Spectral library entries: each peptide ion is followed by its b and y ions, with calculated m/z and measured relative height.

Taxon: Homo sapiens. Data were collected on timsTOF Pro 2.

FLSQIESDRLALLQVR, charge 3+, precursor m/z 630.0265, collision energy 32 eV
261.16 (215) (b2)
348.19 (101) (b3)
402.25 (181) (y3)
476.25 (203) (b4)
484.82 (477) (y8++)
515.33 (304) (y4)
585.85 (203) (y10++)
589.33 (51) (b5)
628.41 (46) (y5)
650.37 (1000) (y11++)
699.45 (51) (y6)
706.91 (380) (y12++)
770.94 (232) (y13++)
812.54 (160) (y7)
814.46 (793) (y14++)
871.00 (240) (y15++)
1260.66 (93) (b11)

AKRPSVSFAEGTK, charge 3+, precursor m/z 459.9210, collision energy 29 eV
305.18 (509) (y3)
356.24 (798) (b3)
363.72 (202) (b7++)
434.22 (360) (y4)
505.26 (921) (y5)
540.33 (1000) (b5)
589.81 (298) (y11++)
616.33 (105) (b12++)
639.39 (509) (b6)
652.33 (518) (y6)
726.43 (105) (b7)
739.36 (404) (y7)
873.49 (96) (b8)
944.53 (202) (b9)

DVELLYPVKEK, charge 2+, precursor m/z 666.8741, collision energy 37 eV
215.10 (343) (b2)
344.15 (1000) (b3)
404.25 (657) (y3)
457.23 (657) (b4)
503.32 (686) (y4)
570.31 (143) (b5)
600.37 (700) (y5)
763.43 (343) (y6)
876.52 (157) (y7)
989.60 (157) (y8)
1118.65 (557) (y9)

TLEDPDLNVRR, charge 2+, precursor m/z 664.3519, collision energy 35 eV
215.14 (946) (b2)
344.18 (162) (b3)
459.21 (270) (b4)
544.33 (365) (y4)
556.26 (689) (b5)
657.42 (1000) (y5)
671.29 (351) (b6)
772.44 (784) (y6)
869.50 (270) (y7)
997.48 (1000) (b9)
1113.56 (297) (y9)
1153.58 (581) (b10)

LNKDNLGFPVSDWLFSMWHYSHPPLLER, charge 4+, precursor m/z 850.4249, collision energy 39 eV
417.25 (868) (y3)
471.26 (206) (b4)
500.27 (353) (b9++)
556.30 (721) (y9++)
585.30 (338) (b5)
624.83 (147) (y10++)
627.38 (1000) (y5)
698.38 (177) (b6)
724.44 (926) (y6)
743.87 (588) (b13++)
783.39 (603) (y12++)
826.90 (177) (y13++)
861.49 (868) (y7)
902.47 (779) (b8)
948.53 (147) (y8)
1050.02 (162) (y16++)
1151.05 (162) (y18++)
1248.65 (515) (y10)
1249.11 (397) (y20++)

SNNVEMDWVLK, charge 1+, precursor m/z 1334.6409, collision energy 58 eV
415.19 (849) (b4)
544.24 (758) (b5)
545.34 (773) (y4)
660.37 (151) (y5)
675.28 (909) (b6)
790.30 (439) (b7)
791.41 (303) (y6)
920.45 (1000) (y7)
976.38 (318) (b8)
1019.52 (697) (y8)
1075.45 (424) (b9)
1133.57 (485) (y9)
1188.54 (182) (b10)

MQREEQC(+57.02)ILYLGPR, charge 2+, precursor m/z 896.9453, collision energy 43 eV
329.19 (1000) (y3)
416.21 (871) (b3)
442.28 (963) (y4)
545.25 (259) (b4)
605.34 (574) (y5)
674.29 (185) (b5)
831.51 (463) (y7)
991.54 (185) (y8)
1119.60 (407) (y9)
1351.61 (463) (b10)
1464.70 (981) (b11)